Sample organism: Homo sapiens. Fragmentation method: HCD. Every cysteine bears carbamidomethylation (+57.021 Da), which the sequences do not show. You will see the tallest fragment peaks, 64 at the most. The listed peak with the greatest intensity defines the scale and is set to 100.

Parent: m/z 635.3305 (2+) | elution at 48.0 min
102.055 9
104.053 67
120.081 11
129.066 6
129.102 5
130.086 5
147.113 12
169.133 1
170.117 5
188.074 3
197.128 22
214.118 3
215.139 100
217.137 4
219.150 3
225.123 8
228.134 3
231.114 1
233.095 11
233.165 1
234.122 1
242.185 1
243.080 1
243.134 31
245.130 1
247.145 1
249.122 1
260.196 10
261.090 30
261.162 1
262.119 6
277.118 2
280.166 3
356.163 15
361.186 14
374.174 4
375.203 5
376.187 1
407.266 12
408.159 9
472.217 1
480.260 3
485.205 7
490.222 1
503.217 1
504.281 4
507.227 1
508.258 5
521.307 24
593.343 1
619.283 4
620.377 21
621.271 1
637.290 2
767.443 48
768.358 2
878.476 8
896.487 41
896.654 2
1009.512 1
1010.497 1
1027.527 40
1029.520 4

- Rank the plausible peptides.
  1) EIMEFVNFLK (99%)

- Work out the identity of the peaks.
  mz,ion
147.113,y1
260.196,y2
407.266,y3
521.307,y4
620.377,y5
767.443,y6
896.487,y7
1027.527,y8
243.134,b2
374.174,b3
503.217,b4
129.102,y1-18
130.086,y1-17
242.185,y2-18
504.281,y4-17
878.476,y7-18
1009.512,y8-18
1010.497,y8-17
225.123,b2-18
356.163,b3-18
485.205,b4-18
102.055,a1
215.139,a2
214.118,int(VN)
217.137,int(IM-28)
219.150,int(FV-28)
233.095,int(ME-28)
233.165,int(FL-28)
234.122,int(NF-28)
243.080,int(ME-18)
245.130,int(IM)
247.145,int(FV)
249.122,int(EF-28)
261.090,int(ME)
261.162,int(FL)
262.119,int(NF)
277.118,int(EF)
361.186,int(FVN)
375.203,int(NFL)
376.187,int(EFV)
408.159,int(MEF)
507.227,int(MEFV)
508.258,int(FVNF)
104.053,imm M
120.081,imm F

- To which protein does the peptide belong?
  Mitochondrial inner membrane m-AAA protease component AFG3L2 (AFG3L2, Q9Y4W6), residues 319 to 328.

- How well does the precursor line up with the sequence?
  Since the calculated m/z is 635.3310, the error works out to -0.8 ppm.

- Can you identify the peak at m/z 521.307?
  The identity of the m/z 521.307 peak is y4: the last 4 residues (NFLK), charge 1+.

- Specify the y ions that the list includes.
  y1, y2, y3, y4, y5, y6, y7 and y8.